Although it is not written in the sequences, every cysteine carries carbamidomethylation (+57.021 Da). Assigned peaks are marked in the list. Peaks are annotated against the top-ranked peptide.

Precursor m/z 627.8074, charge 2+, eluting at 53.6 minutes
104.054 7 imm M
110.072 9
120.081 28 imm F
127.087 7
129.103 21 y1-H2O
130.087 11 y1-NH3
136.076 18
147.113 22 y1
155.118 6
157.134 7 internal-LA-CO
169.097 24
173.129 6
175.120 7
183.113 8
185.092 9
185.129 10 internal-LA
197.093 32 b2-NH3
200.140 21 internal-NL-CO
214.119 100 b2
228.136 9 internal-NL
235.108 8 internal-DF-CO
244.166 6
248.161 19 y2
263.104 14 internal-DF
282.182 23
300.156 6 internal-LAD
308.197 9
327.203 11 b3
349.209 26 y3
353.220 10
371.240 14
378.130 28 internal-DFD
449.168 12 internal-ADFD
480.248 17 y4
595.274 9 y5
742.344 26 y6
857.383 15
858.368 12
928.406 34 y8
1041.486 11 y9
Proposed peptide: VNLADFDMTTK
Est. probability: 99%
Other possibilities: none
Modifications: none
Theoretical neutral mass: 1253.5962 Da
Explained intensity: 73%
Bond coverage: 8 of 10
Source protein: Flagellar assembly protein FliH (fliH, A0A0B7GVY6)
Residues: 230-240
Residues whose order the peaks leave open: V1-N2, A4-D5

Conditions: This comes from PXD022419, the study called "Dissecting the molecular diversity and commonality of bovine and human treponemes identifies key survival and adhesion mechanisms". Sample conditions: material: cell pellet. The proteins were cleaved with trypsin. MS instrument: Q Exactive.